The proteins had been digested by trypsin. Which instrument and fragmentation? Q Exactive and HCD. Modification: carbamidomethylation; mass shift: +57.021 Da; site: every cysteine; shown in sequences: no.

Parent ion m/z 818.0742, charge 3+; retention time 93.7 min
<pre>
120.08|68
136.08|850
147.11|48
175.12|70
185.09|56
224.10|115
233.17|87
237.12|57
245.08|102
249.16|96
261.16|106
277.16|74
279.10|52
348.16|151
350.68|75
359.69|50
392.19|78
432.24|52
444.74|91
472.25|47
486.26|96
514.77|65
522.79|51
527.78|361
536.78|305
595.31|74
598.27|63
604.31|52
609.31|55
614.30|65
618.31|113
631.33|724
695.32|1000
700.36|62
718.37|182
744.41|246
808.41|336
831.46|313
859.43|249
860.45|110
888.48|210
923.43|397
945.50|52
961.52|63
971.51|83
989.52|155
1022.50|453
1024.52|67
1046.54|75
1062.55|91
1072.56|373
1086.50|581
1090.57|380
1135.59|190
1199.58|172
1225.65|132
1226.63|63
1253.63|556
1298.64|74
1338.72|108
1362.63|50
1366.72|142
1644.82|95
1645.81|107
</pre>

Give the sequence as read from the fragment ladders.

The 3+ precursor at m/z 818.0742 corresponds to a neutral mass of 2451.201 Da.

The y series goes from the C-terminus, and its starting value is water plus a proton (19.018):
y1 175.12: +156.10 = R
y 598.27: +423.15 = a stretch of undetermined residues
y 695.32: +97.05 = P
y 808.41: +113.09 = L/I
y 923.43: +115.02 = D
y 1086.50: +163.07 = Y
y 1199.58: +113.08 = L/I
y 1362.63: +163.05 = Y
Interval from the last y ion to the full peptide (MH+): 1089.58 = a stretch of undetermined residues

b fragments, read from the N-terminus, starting with one proton (1.007):
b 432.24: +431.23 = a stretch of undetermined residues
b 631.33: +199.09 = a mass that would fit A + Q
b 718.37: +87.04 = S
b 831.46: +113.09 = L/I
b 888.48: +57.02 = G
b 989.52: +101.04 = T
b 1090.57: +101.05 = T
b 1253.63: +163.06 = Y
b 1366.72: +113.09 = L/I
b 1644.82: +278.10 = a mass that would fit D + Y, or F + M

Putting the steps together: {431.23}{199.09}SLGTTYLYDLP{423.15}R. This is not a full sequence. Leu and Ile weigh the same, so both are written L.

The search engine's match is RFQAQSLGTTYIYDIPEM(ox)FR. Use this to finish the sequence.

431.23 Da is RFQ, whose residues add up to 431.228.
199.09 Da is AQ, whose residues add up to 199.096.
423.15 Da is EM(ox)F, whose residues add up to 423.146.
The whole peptide comes to 2451.189 Da, against 2451.201 measured.

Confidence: 99%
Labelled peaks:
* 120.08 = immonium F
* 136.08 = immonium Y
* 175.12 = y1+
* 249.16 = internal YI-CO
* 277.16 = internal YI
* 279.10 = internal YD
* 348.16 = y5++
* 350.68 = b6-H2O++
* 359.69 = b6++
* 392.19 = internal IYD
* 432.24 = b3+
* 444.74 = b8++
* 486.26 = b9-H2O++
* 536.78 = b10-H2O++
* 598.27 = y4+
* 614.30 = b5-NH3+
* 618.31 = b11-H2O++
* 631.33 = b5+
* 695.32 = y5+
* 700.36 = b6-H2O+
* 718.37 = b6+
* 744.41 = y6-CH4SO+
* 808.41 = y6+
* 831.46 = b7+
* 859.43 = y14-NH3++
* 888.48 = b8+
* 923.43 = y7+
* 971.51 = b9-H2O+
* 989.52 = b9+
* 1022.50 = y8-CH4SO+
* 1072.56 = b10-H2O+
* 1086.50 = y8+
* 1090.57 = b10+
* 1135.59 = y9-CH4SO+
* 1199.58 = y9+
* 1225.65 = a11+
* 1253.63 = b11+
* 1298.64 = y10-CH4SO+
* 1338.72 = a12+
* 1362.63 = y10+
* 1366.72 = b12+
* 1644.82 = b14+
* 1645.81 = b14+ isotope